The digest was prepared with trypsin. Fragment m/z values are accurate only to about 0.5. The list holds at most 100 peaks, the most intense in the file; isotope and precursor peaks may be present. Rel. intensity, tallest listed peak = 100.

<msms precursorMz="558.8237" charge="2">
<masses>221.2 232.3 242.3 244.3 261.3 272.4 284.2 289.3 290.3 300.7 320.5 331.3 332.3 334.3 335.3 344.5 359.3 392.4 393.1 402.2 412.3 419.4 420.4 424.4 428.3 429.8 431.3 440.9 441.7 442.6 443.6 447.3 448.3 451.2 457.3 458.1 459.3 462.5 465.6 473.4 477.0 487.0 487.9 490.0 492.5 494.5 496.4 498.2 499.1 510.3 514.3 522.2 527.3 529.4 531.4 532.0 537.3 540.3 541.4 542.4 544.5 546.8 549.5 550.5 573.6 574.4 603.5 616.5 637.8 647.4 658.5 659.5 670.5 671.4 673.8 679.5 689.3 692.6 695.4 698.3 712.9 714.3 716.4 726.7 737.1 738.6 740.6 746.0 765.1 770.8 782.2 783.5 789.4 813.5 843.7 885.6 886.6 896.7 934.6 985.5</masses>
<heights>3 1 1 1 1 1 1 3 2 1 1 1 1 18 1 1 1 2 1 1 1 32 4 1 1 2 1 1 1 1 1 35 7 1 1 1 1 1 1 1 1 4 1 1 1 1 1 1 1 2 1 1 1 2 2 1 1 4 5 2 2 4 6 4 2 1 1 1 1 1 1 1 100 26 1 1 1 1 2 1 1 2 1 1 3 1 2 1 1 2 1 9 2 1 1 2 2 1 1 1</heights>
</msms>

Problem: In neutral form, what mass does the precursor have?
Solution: 1115.633 Da, from (m/z − 1.00728) × 2.

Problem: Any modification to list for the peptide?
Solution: None.

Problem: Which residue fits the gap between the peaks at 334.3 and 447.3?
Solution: Gap of 113.0 observed, consistent with residue mass 113.1 for leucine or isoleucine (L/I).

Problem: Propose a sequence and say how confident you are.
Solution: YGLIPELVGR
Match probability: 0.99

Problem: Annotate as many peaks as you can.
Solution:
mz,ion
221.2,b2
334.3,b3
419.4,a4
447.3,b4
448.3,b4 M+1
670.5,y6
671.4,y6 M+1
783.5,y7
885.6,b8
886.6,b8 M+1

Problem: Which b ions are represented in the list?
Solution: b2, b3, b4 and b8.

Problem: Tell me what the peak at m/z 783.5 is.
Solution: The ion y7 accounts for m/z 783.5: the last 7 residues (IPELVGR), charge 1+.